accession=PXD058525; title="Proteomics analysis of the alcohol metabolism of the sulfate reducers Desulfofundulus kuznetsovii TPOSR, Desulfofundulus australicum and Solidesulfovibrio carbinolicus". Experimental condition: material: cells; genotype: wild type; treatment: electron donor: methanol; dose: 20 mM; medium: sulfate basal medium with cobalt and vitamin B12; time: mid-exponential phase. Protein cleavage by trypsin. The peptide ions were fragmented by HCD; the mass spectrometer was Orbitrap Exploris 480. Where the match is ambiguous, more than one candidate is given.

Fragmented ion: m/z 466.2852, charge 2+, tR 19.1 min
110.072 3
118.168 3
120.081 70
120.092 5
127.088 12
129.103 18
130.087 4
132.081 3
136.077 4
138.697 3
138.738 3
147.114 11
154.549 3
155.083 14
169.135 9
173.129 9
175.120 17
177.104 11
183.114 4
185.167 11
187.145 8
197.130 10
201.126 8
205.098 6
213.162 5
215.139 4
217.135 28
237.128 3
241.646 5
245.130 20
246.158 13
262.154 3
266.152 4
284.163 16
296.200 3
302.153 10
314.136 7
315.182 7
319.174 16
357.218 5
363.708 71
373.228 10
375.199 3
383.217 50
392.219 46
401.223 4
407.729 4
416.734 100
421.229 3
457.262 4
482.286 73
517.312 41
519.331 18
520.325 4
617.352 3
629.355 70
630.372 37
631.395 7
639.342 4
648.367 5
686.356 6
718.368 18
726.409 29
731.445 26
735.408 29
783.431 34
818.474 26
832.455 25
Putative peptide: LSTLVVGSR
Estimated probability: 0.98
Other possibilities: nothing close
Chemical formula: C40H74N12O13
Theoretical neutral mass: 930.5498 Da
Error: +6.5 ppm
Intensity explained: 15%
Bonds covered: 6 of 8
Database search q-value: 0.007
Order not fixed by the main ion series: T3-L4
Peak identities:
mz,ion
175.12,y1 +R
262.15,y2 +S
319.17,y3 +G
517.31,y5 +VV
731.45,y7 +TL
818.47,y8 +S
201.13,b2 +LS
357.22,y7-H2O²⁺
183.11,b2-H2O
284.16,b3-H2O
173.13,a2
Likely co-fragmented peptide: FGPFVHAR (2+, m/z 465.75): b2 205.10, y2 246.16, b3 302.15, y3 383.22, y4 482.29, y5 629.36, y6 726.41, y7 783.43